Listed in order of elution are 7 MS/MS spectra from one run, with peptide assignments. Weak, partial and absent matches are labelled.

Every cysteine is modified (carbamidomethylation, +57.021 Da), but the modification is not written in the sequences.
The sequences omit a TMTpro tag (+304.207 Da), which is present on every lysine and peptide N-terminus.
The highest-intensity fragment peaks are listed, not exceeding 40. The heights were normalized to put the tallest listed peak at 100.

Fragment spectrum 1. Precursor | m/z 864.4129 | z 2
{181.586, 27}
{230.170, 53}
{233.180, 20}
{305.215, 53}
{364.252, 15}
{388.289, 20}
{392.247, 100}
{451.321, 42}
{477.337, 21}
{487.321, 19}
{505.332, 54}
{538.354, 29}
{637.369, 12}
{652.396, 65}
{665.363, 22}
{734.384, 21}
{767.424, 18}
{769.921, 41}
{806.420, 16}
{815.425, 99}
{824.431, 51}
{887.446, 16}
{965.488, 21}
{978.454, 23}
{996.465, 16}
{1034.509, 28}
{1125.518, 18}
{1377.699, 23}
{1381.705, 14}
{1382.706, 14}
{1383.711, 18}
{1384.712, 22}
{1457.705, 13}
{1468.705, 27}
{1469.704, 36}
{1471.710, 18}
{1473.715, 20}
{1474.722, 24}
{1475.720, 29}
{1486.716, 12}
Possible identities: {"SICS[Phospho]EDNSK": "high"}
What each peak is:
* 392.247 = b1
* 815.425 = prec-H3PO4²⁺
* 652.396 = y3
* 505.332 = b2
* 305.215 = whole tag
* 451.321 = y1
* 538.354 = y2
* 978.454 = b6-H3PO4
* 665.363 = b3
* 477.337 = a2
* 734.384 = b4-H3PO4
* 965.488 = y6-H3PO4
* 487.321 = b2-H2O
* 767.424 = y4
* 1125.518 = y7-H3PO4
* 364.252 = a1
* 637.369 = a3

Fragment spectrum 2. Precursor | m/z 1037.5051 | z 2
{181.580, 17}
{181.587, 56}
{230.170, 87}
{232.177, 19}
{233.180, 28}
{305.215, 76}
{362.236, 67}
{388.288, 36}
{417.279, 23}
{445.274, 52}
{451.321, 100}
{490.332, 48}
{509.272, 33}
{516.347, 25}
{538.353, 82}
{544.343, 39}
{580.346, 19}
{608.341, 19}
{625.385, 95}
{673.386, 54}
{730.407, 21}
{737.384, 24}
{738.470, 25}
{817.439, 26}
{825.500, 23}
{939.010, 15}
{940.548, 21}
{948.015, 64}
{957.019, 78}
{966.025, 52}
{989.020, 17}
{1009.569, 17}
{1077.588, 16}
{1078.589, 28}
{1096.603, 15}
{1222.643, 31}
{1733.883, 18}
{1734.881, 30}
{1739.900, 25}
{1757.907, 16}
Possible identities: {"GM[Oxidation]VEGS[Phospho]SSNSLSSK": "low", "GM[Oxidation]VEGSS[Phospho]SNSLSSK": "very low", "GM[Oxidation]VEGSSS[Phospho]NSLSSK": "very low"}
What each peak is, assuming the first:
* 451.321 = y1
* 625.385 = y3
* 538.353 = y2
* 305.215 = whole tag
* 362.236 = b1
* 673.386 = b4-CH4SO
* 445.274 = b2-CH4SO
* 544.343 = b3-CH4SO
* 509.272 = b2
* 738.470 = y4
* 737.384 = b4
* 825.500 = y5
* 730.407 = b5-CH4SO
* 608.341 = b3
* 580.346 = a3

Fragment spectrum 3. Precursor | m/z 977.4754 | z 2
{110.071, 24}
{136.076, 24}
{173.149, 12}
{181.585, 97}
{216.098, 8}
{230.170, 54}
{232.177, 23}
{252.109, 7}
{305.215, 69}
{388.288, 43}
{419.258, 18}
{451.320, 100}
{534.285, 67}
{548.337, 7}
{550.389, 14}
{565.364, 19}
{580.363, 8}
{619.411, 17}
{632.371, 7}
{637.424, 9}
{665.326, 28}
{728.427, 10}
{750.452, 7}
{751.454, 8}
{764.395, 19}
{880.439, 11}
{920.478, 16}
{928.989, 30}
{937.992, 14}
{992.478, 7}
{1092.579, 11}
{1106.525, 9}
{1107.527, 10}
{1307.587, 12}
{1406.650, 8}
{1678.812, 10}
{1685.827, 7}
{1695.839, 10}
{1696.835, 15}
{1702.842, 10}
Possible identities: {"NDMVNNNMS[Phospho]VK": "high"}
What each peak is:
* 451.320 = y1
* 305.215 = whole tag
* 534.285 = b2
* 665.326 = b3
* 764.395 = b4
* 419.258 = b1
* 619.411 = y3-H3PO4
* 550.389 = y2
* 1092.579 = y7-H3PO4
* 1107.527 = b7 M+1
* 1106.525 = b7
* 992.478 = b6
* 750.452 = y4-H3PO4

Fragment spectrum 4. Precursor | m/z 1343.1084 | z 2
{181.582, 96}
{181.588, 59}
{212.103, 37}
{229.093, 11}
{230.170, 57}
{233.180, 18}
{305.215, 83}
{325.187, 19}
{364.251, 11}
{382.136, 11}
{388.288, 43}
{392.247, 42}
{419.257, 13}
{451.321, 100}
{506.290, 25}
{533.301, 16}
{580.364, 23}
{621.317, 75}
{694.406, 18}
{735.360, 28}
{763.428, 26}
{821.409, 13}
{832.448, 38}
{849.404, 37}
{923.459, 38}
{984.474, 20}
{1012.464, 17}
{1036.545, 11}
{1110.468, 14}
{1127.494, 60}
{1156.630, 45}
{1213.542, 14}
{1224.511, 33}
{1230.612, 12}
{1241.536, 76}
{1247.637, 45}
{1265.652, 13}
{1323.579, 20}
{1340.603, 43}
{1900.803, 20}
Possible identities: {"SNDNNYDNVPNICS[Phospho]NEK": "high"}
What each peak is:
* 451.321 = y1
* 305.215 = whole tag
* 1241.536 = b8
* 621.317 = b3
* 1127.494 = b7
* 1247.637 = y8-H3PO4
* 1340.603 = b9
* 392.247 = b1
* 923.459 = y5-H3PO4
* 212.103 = PN internal
* 849.404 = b5
* 1224.511 = b8-NH3
* 735.360 = b4
* 763.428 = y4-H3PO4
* 506.290 = b2
* 580.364 = y2
* 1323.579 = b9-NH3
* 984.474 = a6
* 325.187 = PNI internal
* 694.406 = y3
* 1012.464 = b6
* 1110.468 = b7-NH3
* 1213.542 = a8
* 821.409 = a5
* 364.251 = a1
* 1036.545 = y6-H3PO4
* 229.093 = NN internal

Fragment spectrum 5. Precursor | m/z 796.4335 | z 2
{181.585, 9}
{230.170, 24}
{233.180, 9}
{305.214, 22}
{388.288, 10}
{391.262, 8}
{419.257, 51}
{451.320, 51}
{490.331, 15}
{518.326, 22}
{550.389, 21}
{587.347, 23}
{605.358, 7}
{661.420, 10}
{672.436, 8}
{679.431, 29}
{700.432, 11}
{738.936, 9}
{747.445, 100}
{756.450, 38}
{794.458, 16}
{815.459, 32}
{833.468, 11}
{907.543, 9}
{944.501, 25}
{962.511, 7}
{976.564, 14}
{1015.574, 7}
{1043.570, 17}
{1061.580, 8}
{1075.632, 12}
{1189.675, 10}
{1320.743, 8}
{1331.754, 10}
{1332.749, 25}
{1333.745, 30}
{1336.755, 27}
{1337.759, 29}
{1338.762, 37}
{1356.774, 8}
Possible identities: {"NVS[Phospho]LDEVK": "high"}
What each peak is:
* 747.445 = prec-H3PO4²⁺
* 419.257 = b1
* 451.320 = y1
* 815.459 = b5-H3PO4
* 679.431 = y3
* 944.501 = b6-H3PO4
* 587.347 = b3-H3PO4
* 305.214 = whole tag
* 518.326 = b2
* 550.389 = y2
* 1043.570 = b7-H3PO4
* 794.458 = y4
* 490.331 = a2
* 976.564 = y6-H3PO4
* 1075.632 = y7-H3PO4
* 700.432 = b4-H3PO4
* 661.420 = y3-H2O
* 907.543 = y5
* 391.262 = a1

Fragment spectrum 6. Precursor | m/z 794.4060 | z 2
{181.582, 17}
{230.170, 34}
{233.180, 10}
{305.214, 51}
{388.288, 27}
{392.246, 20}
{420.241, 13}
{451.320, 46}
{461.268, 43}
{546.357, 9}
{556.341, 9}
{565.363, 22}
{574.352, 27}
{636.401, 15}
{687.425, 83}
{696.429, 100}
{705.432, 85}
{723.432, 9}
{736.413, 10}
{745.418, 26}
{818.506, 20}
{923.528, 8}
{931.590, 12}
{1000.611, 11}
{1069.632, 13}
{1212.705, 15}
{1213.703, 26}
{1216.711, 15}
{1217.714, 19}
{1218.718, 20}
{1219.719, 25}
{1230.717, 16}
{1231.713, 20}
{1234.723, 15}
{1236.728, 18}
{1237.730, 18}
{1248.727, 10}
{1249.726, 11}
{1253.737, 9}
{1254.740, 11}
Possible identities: {"SS[Phospho]LIS[Phospho]ANK": "medium", "SS[Phospho]IIS[Phospho]ANK": "very low"}
What each peak is, assuming the first:
* 705.432 = y4-H3PO4
* 687.425 = b4-H3PO4
* 305.214 = whole tag
* 451.320 = y1
* 461.268 = b2-H3PO4
* 574.352 = b3-H3PO4
* 745.418 = prec-H3PO4²⁺
* 565.363 = y2
* 392.246 = b1
* 818.506 = y5-H3PO4
* 636.401 = y3
* 931.590 = y6-H3PO4

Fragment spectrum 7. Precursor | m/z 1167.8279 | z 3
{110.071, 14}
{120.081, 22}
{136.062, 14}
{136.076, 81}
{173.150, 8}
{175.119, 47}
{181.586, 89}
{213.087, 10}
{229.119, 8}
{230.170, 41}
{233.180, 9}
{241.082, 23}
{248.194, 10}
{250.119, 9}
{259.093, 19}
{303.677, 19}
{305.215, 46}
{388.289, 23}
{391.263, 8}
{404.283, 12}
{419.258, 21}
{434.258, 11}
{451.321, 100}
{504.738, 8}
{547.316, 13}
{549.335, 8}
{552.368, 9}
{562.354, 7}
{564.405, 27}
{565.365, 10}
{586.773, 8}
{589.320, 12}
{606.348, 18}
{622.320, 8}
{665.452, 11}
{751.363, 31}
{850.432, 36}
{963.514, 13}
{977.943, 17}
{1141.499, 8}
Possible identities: {"EGMEVLS[Phospho]S[Phospho]DEEEEEEYEEDNTLK": "very low", "EGMEVLS[Phospho]SDEEEEEEY[Phospho]EEDNTLK": "very low", "EGMEVLSS[Phospho]DEEEEEEY[Phospho]EEDNTLK": "very low", "EGMEVLS[Phospho]SDEEEEEEYEEDNT[Phospho]LK": "very low"}
What each peak is, assuming the first:
* 451.321 = y1
* 136.076 = imm. Y
* 305.215 = whole tag
* 850.432 = b5
* 751.363 = b4
* 564.405 = y2
* 963.514 = b6
* 434.258 = b1
* 665.452 = y3
* 622.320 = b3

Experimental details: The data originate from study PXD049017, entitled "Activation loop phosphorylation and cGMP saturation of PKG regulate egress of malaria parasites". The biological material was derived from Plasmodium falciparum 3D7. For digestion, trypsin was used. Precursors were fragmented using HCD; instrument: Orbitrap Eclipse.